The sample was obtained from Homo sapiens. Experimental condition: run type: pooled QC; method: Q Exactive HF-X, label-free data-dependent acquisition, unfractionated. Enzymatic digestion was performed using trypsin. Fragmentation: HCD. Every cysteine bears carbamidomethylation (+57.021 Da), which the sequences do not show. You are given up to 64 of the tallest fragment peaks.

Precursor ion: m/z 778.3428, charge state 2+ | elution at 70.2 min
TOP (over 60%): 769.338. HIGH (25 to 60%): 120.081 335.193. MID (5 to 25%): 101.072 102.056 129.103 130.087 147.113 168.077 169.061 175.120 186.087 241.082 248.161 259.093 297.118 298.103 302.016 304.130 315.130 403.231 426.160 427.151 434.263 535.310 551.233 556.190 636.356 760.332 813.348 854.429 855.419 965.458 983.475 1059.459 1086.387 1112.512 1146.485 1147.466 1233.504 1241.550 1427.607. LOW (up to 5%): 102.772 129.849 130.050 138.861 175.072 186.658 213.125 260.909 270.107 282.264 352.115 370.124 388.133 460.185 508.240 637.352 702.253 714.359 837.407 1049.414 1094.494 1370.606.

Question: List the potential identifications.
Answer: QGEEEEW(diox)TTVSTK (0.90)

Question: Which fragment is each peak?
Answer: 101.072 -> a1+; 102.056 -> E immonium; 129.103 -> y1-H2O+; 130.087 -> y1-NH3+; 147.113 -> y1+; 168.077 -> b2-H2O+; 169.061 -> b2-NH3+; 186.087 -> b2+; 241.082 -> int. EE-H2O; 248.161 -> y2+; 259.093 -> int. EE; 297.118 -> b3-H2O+; 298.103 -> b3-NH3+; 315.130 -> b3+; 335.193 -> y3+; 370.124 -> int. EEE-H2O; 388.133 -> int. EEE; 426.160 -> b4-H2O+; 427.151 -> b4-NH3+; 434.263 -> y4+; 535.310 -> y5+; 556.190 -> b5-NH3+; 636.356 -> y6+; 702.253 -> b6+; 769.338 -> p-H2O++; 837.407 -> y7-NH3+; 854.429 -> y7+; 965.458 -> y8-H2O+; 983.475 -> y8+; 1094.494 -> y9-H2O+; 1112.512 -> y9+; 1241.550 -> y10+; 1370.606 -> y11+; 1427.607 -> y12+

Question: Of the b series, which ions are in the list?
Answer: b2, b3 and b6.

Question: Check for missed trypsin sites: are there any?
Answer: Missed cleavages: none.

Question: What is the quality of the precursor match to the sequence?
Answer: The error is +1.6 ppm, given a calculated m/z of 778.3416.